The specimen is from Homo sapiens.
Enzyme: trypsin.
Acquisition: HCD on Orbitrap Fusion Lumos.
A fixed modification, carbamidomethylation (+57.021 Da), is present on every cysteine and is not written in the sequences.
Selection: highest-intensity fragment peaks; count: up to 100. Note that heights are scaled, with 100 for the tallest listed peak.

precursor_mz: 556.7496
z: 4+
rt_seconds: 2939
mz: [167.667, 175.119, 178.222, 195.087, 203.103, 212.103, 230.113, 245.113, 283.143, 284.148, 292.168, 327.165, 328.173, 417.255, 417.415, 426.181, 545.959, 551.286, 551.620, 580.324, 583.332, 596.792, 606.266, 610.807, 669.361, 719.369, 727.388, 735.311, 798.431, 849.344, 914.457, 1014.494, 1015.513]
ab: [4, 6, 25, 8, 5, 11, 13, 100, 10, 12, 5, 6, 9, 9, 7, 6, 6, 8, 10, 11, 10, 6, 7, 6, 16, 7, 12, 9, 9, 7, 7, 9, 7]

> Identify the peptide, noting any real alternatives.
GHPAGGEENMTETDAFYK[+114.0429]R, probability 0.99

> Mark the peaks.
230.11 b6-18^2, 727.39 y4, 580.32 y3, 735.31 b8, 417.26 y2, 1014.49 y7, 798.43 y5, 195.09 b2, 606.27 b7, 849.34 b9, 175.12 y1

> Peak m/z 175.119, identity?
m/z 175.119 corresponds to y1, i.e. the last residue (R), charge 1+.

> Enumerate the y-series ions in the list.
y1, y2, y3, y4, y5 and y7.

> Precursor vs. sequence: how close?
The error is +1.9 ppm relative to the theoretical m/z of 556.7486.

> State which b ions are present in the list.
b2, b7, b8 and b9.